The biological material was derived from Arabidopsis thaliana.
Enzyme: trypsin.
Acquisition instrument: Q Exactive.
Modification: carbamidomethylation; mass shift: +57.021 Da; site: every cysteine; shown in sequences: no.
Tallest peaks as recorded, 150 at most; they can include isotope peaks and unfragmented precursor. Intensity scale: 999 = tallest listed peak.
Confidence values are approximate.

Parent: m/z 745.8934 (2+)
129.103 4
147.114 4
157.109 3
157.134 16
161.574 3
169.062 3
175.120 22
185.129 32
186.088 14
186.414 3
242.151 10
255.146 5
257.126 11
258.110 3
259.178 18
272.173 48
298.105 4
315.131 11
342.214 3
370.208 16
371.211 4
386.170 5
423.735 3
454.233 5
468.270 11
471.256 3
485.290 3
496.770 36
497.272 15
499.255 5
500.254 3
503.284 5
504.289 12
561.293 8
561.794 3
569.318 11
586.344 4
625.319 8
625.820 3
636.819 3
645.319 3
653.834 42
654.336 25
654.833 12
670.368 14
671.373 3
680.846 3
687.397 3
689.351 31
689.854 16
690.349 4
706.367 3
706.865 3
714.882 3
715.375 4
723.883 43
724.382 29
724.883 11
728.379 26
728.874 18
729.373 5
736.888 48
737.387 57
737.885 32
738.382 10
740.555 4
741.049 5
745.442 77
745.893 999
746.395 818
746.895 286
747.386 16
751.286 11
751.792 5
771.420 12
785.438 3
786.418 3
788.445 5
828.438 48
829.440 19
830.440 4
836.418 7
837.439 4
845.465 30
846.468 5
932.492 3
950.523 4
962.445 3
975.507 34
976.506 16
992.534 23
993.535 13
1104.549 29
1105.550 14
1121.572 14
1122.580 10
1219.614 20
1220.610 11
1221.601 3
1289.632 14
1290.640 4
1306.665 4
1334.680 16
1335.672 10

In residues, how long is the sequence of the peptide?
14 residues.

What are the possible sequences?
LAGQEFGTTTGRPR (99%)

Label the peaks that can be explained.
175.120 is y1, 272.173 is y2, 485.290 is y4, 586.344 is y5, 687.397 is y6, 788.445 is y7, 845.465 is y8, 992.534 is y9, 496.770 is y9^2, 1121.572 is y10, 561.293 is y10^2, 625.319 is y11^2, 1306.665 is y12, 653.834 is y12^2, 689.351 is y13^2, 185.129 is b2, 242.151 is b3, 370.208 is b4, 499.255 is b5, 1219.614 is b12, 157.109 is y1-H2O, 255.146 is y2-NH3, 468.270 is y4-NH3, 569.318 is y5-NH3, 670.368 is y6-NH3, 771.420 is y7-NH3, 828.438 is y8-NH3, 975.507 is y9-NH3, 1104.549 is y10-NH3, 1289.632 is y12-NH3, 645.319 is y12-NH3^2, 680.846 is y13-NH3^2, 157.134 is a2, 342.214 is a4, 471.256 is a5, 736.888 is precursor-H2O^2, 737.387 is precursor-NH3^2, 745.893 is precursor^2, 186.088 is internal GQ, 257.126 is internal AGQ, 258.110 is internal QE, 315.131 is internal GQE, 386.170 is internal AGQE, 371.211 is b4 iso1, 497.272 is y9^2 iso1, 500.254 is b5 iso1, 561.794 is y10^2 iso1, 625.820 is y11^2 iso1, 654.336 is y12^2 iso1, 654.833 is y12^2 iso2, 671.373 is y6-NH3 iso1, 689.854 is y13^2 iso1, 737.885 is precursor-NH3^2 iso1, 738.382 is precursor-NH3^2 iso2, 746.395 is precursor^2 iso1, 746.895 is precursor^2 iso2, 829.440 is y8-NH3 iso1, 830.440 is y8-NH3 iso2, 846.468 is y8 iso1, 976.506 is y9-NH3 iso1, 993.535 is y9 iso1, 1105.550 is y10-NH3 iso1, 1122.580 is y10 iso1, 1220.610 is b12 iso1, 1290.640 is y12-NH3 iso1

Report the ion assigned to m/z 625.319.
m/z 625.319 is due to y11^2, that is, the last 11 residues (QEFGTTTGRPR), charge 2+.

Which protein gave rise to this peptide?
Adenylosuccinate synthetase, chloroplastic (PURA, Q96529), residues 357 to 370; it is shared, with other genes numbering 1.

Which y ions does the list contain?
y1, y2, y4, y5, y6, y7, y8, y9, y10, y11, y12 and y13.

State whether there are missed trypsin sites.
None present.